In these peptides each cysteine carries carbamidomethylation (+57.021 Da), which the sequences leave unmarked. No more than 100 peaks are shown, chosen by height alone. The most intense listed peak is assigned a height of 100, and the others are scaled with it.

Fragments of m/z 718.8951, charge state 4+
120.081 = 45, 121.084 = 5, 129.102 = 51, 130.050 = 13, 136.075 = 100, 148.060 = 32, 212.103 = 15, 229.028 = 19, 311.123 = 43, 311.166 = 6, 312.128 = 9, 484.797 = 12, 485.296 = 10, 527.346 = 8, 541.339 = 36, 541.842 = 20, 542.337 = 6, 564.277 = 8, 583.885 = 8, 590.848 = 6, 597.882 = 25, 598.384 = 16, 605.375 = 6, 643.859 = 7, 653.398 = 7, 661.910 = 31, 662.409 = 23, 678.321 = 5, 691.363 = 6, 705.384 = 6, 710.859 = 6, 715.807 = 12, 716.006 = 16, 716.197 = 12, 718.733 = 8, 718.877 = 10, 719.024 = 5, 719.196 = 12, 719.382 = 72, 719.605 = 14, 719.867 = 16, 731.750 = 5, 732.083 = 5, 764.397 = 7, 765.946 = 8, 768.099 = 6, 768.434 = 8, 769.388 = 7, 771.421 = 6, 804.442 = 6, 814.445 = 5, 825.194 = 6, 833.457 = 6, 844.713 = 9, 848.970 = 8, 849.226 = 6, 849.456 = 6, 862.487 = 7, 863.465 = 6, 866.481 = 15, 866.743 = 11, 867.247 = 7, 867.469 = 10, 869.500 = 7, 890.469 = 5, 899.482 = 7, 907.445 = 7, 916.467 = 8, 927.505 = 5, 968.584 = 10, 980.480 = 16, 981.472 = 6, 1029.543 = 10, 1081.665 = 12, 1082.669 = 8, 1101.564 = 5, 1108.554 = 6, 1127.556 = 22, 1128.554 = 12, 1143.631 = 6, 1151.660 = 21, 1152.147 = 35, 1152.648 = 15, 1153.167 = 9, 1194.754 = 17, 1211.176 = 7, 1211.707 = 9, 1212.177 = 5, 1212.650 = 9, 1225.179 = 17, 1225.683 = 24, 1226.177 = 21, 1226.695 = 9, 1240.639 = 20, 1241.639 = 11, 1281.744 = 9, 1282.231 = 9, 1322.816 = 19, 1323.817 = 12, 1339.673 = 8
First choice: KILRQTEVLLQPNPSARVEEFLYE (prob. 0.90)
Mods: none
Mass error: +0.6 ppm
Intensity explained: 44%
Bonds covered: 8 of 23
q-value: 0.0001
Ions assigned:
* 148.060 = y1
* 311.123 = y2
* 968.584 = b8
* 484.797 = b8 2+
* 1081.665 = b9
* 541.339 = b9 2+
* 1194.754 = b10
* 597.882 = b10 2+
* 1322.816 = b11
* 661.910 = b11 2+
* 768.099 = b20 3+
* 1225.179 = b21 2+
* 130.050 = y1-H2O
* 1108.554 = y19-H2O 2+
* 653.398 = b11-NH3 2+
* 212.103 = int. PN
* 120.081 = imm F
* 136.075 = imm Y
* 121.084 = imm F isotope
* 312.128 = y2 isotope
* 485.296 = b8 2+ isotope
* 541.842 = b9 2+ isotope
* 598.384 = b10 2+ isotope
* 662.409 = b11 2+ isotope
* 768.434 = b20 3+ isotope
* 1082.669 = b9 isotope
* 1225.683 = b21 2+ isotope
* 1226.177 = b21 2+ 2nd isotope
* 1323.817 = b11 isotope

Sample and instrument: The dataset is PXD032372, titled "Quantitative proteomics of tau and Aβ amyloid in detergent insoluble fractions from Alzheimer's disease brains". Organism of origin: Homo sapiens. The sample: material: frontal cortex; clinical group: Alzheimer's disease. Enzyme used for proteolysis: Lys-N. How were the spectra acquired? On Orbitrap Eclipse, using HCD.